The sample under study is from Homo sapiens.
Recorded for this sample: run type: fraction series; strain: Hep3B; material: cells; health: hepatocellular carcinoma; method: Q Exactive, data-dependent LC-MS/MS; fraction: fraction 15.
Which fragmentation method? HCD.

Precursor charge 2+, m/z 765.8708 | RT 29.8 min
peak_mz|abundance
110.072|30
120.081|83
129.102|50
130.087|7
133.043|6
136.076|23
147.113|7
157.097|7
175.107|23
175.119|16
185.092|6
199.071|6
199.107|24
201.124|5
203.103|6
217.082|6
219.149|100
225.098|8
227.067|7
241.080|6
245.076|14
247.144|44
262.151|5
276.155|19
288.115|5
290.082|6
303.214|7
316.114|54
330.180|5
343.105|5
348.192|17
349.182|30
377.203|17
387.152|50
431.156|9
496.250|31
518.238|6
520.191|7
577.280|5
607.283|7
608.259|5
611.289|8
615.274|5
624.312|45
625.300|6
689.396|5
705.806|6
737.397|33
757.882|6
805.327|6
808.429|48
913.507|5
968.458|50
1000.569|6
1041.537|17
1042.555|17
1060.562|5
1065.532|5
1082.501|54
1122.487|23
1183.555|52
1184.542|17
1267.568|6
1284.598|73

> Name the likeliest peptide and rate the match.
- FVTTNC[Carbamidomethyl]ALQFSSR, 0.99

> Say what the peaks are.
120.081 immonium F; 133.043 immonium C(cam); 175.107 int. TT-CO; 175.119 y1; 185.092 int. TT-H2O; 201.124 int. VT; 203.103 int. TT; 219.149 a2; 247.144 b2; 262.151 y2; 330.180 b3-H2O; 348.192 b3; 349.182 y3; 496.250 y4; 607.283 y5-NH3; 624.312 y5; 737.397 y6; 808.429 y7; 968.458 y8; 1082.501 y9; 1183.555 y10; 1267.568 y11-NH3; 1284.598 y11

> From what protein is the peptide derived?
DnaJ homolog subfamily C member 11 (DNAJC11, Q9NVH1), residues 236 to 248.

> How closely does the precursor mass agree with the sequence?
The theoretical m/z is 765.8721, which gives an error of -1.7 ppm.

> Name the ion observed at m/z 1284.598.
The signal at m/z 1284.598 corresponds to y11, namely the last 11 residues (TTNCALQFSSR), charge 1+.